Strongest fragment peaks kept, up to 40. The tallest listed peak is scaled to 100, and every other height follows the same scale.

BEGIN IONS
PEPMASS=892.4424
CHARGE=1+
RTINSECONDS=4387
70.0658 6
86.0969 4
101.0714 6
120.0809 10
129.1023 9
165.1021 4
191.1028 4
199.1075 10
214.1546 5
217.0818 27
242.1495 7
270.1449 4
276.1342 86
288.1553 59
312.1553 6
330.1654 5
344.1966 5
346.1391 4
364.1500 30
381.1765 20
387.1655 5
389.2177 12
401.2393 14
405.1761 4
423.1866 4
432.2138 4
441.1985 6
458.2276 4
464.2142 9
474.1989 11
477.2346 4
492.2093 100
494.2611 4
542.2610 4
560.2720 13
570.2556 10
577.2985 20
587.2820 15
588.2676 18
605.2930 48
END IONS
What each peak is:
- 191.10: y2+ +TA
- 288.16: y3+ +P
- 401.24: y4+ +I
- 217.08: b2+ +SE
- 364.15: b3+ +F
- 492.21: b4+ +Q
- 605.29: b5+ +I
- 270.14: y3-H2O+
- 474.20: b4-H2O+
- 587.28: b5-H2O+
- 588.27: b5-NH3+
- 464.21: a4+
- 577.30: a5+
- 199.11: int PT
- 214.15: int QI-CO
- 242.15: int QI
- 276.13: int FQ
- 387.17: int EFQ-H2O
- 389.22: int FQI
- 405.18: int EFQ
- 70.07: imm(P)
- 86.10: imm(L/I)
- 101.07: imm(Q)
- 120.08: imm(F)
Top hit: SEFQIPTA
Certainty: 99%
Modified residues: none; Theoretical neutral mass: 891.4338 Da; Mass error: +1.5 ppm; Explained intensity: 83%; Cleavages seen: 5 of 7; Species: Homo sapiens; Measured neutral mass: 891.435 Da

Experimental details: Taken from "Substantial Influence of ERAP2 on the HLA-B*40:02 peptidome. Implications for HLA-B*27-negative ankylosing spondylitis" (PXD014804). The sample was sourced from Homo sapiens. Experimental condition: strain: HMy2.C1R transfected with HLA-B*40:02; material: B lymphoblastoid cells; extract: HLA class I-bound peptides (W6/32 immunoaffinity, acid elution). The workflow contained no protease digestion step. Instrument used: Q Exactive. Fragmentation used: HCD.